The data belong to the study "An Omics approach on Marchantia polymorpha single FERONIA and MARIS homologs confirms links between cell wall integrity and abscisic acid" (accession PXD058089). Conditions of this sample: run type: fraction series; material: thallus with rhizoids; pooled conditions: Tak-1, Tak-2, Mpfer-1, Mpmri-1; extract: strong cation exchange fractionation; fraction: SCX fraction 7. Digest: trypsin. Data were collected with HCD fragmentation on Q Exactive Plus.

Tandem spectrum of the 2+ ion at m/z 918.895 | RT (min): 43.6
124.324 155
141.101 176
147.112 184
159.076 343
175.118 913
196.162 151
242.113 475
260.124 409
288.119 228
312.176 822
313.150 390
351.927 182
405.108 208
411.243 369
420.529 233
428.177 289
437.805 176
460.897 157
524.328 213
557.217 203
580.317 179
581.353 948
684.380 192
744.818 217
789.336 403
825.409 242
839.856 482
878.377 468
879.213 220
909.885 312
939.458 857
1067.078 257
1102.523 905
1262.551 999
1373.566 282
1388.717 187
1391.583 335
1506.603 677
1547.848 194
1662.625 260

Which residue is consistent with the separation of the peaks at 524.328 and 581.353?
The difference is 57.025, which corresponds to glycine (G), residue mass 57.021.

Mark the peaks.
159.076: b2
175.118: y1
242.113: b3-18
260.124: b3
288.119: internal TAD
312.176: y2
313.150: b4-18
405.108: internal DEC[Carbamidomethyl]
411.243: y3
428.177: b5-18
524.328: y4
557.217: b6-18
581.353: y5
744.818: y12-18^2
789.336: y13^2
825.409: y7
839.856: y14^2
909.885: precursor-18^2
939.458: y8
1102.523: y9
1262.551: y10
1391.583: y11
1506.603: y12

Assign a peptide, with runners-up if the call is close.
SATADEC[Carbamidomethyl]YNEDGLVHR, 0.99

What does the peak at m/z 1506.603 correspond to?
Peak at m/z 1506.603, assigned y12: the last 12 residues (DECYNEDGLVHR), charge 1+.

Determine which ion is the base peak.
That peak, m/z 1262.551, is y10: the last 10 residues (CYNEDGLVHR), charge 1+.

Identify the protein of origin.
Delta-aminolevulinic acid dehydratase (AXG93_2960s1030, A0A176W9Z2), residues 206 to 221; the same sequence is also encoded elsewhere (other genes: 1).

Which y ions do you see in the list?
y1, y2, y3, y4, y5, y7, y8, y9, y10, y11, y12, y13 and y14.